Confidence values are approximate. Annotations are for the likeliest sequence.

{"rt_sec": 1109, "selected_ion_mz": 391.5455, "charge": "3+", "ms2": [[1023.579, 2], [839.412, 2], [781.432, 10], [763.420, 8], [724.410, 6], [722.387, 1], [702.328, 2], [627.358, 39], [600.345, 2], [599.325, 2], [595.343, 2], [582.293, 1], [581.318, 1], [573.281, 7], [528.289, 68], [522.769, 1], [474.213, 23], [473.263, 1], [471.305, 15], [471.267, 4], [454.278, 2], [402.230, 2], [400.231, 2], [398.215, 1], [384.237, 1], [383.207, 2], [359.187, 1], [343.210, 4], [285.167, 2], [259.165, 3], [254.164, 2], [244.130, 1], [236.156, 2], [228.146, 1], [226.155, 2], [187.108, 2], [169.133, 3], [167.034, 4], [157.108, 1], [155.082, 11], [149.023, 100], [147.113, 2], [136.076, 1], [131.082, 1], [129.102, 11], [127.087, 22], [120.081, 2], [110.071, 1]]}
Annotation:
147.113,y1
471.305,y4
236.156,y4++
600.345,y5
228.146,b2
359.187,b3
474.213,b4
573.281,b5
702.328,b6
129.102,y1-H2O
454.278,y4-NH3
ID: RAMDVEPRAK (probable, 90%)
Modified residues: none
Molecular formula: C48H85N17O15S
Matched intensity: 18%
Bond coverage: 6 of 9
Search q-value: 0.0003
Protein's organism: Homo sapiens
Neutral mass: 1171.615 Da
Likely also present: GPVGARGPA (2+, m/z 391.22): b2 155.082, y2 187.108, y3 244.130, y4 400.231, y5 471.267, y6 528.289, y7 627.358, y8 724.410

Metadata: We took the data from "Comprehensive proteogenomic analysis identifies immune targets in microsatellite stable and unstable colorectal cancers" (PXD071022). organism=Homo sapiens. Experimental condition: material: primary tumor tissue (colon); clinical group: colorectal adenocarcinoma; extract: HLA class I peptides (W6/32 immunoprecipitation). Protease treatment was omitted before the peptides were measured. The measurements were made on Orbitrap Ascend.